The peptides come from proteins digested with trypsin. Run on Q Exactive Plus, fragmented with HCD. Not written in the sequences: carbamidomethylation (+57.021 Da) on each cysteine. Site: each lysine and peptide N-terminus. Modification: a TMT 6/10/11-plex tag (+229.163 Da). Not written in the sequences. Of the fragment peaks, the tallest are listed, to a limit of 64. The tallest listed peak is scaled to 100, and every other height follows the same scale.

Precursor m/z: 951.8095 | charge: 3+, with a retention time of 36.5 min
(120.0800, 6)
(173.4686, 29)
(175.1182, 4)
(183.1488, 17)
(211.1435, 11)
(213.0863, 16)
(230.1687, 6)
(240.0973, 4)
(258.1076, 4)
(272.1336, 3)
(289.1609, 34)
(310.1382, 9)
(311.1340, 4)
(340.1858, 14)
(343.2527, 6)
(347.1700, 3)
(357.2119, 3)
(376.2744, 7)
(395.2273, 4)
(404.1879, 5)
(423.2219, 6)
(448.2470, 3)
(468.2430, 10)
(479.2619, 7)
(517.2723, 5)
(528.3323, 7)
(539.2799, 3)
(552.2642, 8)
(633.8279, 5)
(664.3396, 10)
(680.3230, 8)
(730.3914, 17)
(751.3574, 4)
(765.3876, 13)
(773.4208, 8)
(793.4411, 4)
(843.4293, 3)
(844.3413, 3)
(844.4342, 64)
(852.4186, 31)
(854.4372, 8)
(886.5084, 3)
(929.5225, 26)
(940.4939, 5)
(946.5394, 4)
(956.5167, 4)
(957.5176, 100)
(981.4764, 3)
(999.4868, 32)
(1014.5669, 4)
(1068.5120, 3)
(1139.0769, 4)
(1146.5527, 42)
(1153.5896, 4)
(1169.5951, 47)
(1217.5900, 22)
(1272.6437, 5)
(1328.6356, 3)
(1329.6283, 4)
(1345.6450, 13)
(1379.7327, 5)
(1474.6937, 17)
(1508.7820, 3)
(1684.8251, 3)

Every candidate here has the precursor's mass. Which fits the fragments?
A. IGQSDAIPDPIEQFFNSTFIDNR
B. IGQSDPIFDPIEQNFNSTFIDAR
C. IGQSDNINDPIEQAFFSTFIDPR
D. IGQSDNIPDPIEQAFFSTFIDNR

D; IGQSDNIPDPIEQAFFSTFIDNR. Match counts for b and y ions: 10 for A, 4 for B, 6 for C and 21 for D.

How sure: almost certain
Ions assigned: y1 +R = 175.1182, y2 +N = 289.1609, y3 +D = 404.1879, y4 +I = 517.2723, y5 +F = 664.3396, y6 +T = 765.3876, y7 +S = 852.4186, y8 +F = 999.4868, y9 +F = 1146.5527, y10 +A = 1217.5900, y11 +Q = 1345.6450, y12 +E = 1474.6937, y14 +PI = 1684.8251, b1 +I = 343.2527, b3 +GQ = 528.3323, b5 +SD = 730.3914, b6 +N = 844.4342, b7 +I = 957.5176, b9 +PD = 1169.5951, b11 +PI = 1379.7327, b12 +E = 1508.7820, y2-NH3 = 272.1336, y8-H2O = 981.4764, b7-NH3 = 940.4939, a7 = 929.5225, int IP-CO = 183.1488, int IP = 211.1435, int PD = 213.0863, int EQ-H2O = 240.0973, int EQ = 258.1076, int PDP = 310.1382, int PIE = 340.1858, int QAF = 347.1700, int IPDP = 423.2219, int PIEQ = 468.2430, int PIEQA = 539.2799, int PDPIE = 552.2642, int PDPIEQ = 680.3230, imm F = 120.0800, cleaved tag = 230.1687